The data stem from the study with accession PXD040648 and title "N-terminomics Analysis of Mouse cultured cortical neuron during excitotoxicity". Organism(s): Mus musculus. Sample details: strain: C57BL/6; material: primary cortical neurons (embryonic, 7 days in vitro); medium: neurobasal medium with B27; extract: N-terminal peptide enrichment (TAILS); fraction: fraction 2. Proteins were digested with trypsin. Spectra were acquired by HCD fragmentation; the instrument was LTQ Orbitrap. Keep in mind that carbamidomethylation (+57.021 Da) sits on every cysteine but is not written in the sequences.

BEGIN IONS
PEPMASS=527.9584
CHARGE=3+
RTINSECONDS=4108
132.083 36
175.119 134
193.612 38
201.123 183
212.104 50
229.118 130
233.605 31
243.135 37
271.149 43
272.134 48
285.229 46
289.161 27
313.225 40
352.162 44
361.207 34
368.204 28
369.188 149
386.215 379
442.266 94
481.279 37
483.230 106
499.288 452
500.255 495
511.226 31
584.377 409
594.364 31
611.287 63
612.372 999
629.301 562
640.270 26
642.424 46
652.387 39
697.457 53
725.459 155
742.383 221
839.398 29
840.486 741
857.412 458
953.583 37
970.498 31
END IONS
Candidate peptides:
* K[+28.0313]GVEGLIDIENPNR, 0.85
PTMs: dimethylation on K1; Intensity explained: 95%; Cleavages seen: 11 of 13; Precursor neutral mass: 1580.853 Da; Order taken from the database: K1-V3
Annotation: 175.12 is y1, 193.61 is y3(2+), 201.12 is internal-VE-CO, 212.10 is internal-NP, 229.12 is internal-VE, 243.14 is internal-IE, 272.13 is y2-NH3, 285.23 is a3, 289.16 is y2, 313.23 is b3, 368.20 is y3-H2O, 369.19 is y3-NH3, 386.22 is y3, 442.27 is b4, 481.28 is b5-H2O, 483.23 is y4-NH3, 499.29 is b5, 500.26 is y4, 584.38 is a6, 594.36 is b6-H2O, 611.29 is y5-H2O, 612.37 is b6, 629.30 is y5, 697.46 is a7, 725.46 is b7, 742.38 is y6, 839.40 is y7-H2O, 840.49 is b8, 857.41 is y7, 953.58 is b9, 970.50 is y8